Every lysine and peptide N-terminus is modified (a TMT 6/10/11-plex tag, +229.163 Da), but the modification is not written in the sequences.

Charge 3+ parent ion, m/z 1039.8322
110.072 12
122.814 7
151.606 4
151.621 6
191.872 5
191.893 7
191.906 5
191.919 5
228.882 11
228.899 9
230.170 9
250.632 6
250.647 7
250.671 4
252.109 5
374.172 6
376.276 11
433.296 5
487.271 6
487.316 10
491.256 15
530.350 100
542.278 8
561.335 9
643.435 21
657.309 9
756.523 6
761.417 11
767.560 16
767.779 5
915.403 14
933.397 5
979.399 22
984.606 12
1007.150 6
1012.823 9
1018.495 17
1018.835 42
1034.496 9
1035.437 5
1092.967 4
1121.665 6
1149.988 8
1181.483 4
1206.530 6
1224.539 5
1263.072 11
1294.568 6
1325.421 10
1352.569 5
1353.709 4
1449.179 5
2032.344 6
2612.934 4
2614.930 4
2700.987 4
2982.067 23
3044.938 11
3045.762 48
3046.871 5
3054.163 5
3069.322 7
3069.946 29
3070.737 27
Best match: M(+15.99)NDDGSNPFEAQENAMHNNLLPGK
Match probability: 0.90
Molecular formula: C125[13C]8H207N35[15N]2O45S2
Calculated monoisotopic mass: 3116.4697 Da
Explained intensity: 44%
Bonds covered: 9 of 23
From protein: DUF5067 domain-containing protein (E6L36_10015, A0A508YWS0)
Protein's organism: Lacticaseibacillus rhamnosus
Observed mass: 3116.475 Da
Fragment assignments:
110.07: H immonium
230.17: whole tag
374.17: internal PFE
376.28: y1
433.30: y2
530.35: y3
542.28: b3-CH4SO
561.34: y8^2
643.44: y4
657.31: b4-CH4SO
756.52: y5
915.40: b7-CH4SO
979.40: b7
984.61: y7
1018.50: p-CH4SO^3
1018.84: p-CH4SO^3 13C
1121.67: y8
1181.48: b19^2
1294.57: b21^2
1352.57: b10

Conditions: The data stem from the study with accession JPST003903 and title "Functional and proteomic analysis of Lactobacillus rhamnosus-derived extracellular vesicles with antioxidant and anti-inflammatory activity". Sample species: Lacticaseibacillus rhamnosus. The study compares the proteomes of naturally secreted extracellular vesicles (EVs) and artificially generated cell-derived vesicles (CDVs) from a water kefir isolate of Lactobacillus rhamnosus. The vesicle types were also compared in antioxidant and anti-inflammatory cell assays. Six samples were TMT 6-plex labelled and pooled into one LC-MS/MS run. Sample details: strain: BS-Pro-8 (KCTC 15876BP); material: bacterial vesicles (extracellular vesicles and cell-derived vesicles, pooled); method: TMT 6-plex, nano-LC C18, Orbitrap Exploris 480; tmt channels: extracellular vesicles and cell-derived vesicles. The protein sample was treated with trypsin for digestion. These are HCD spectra.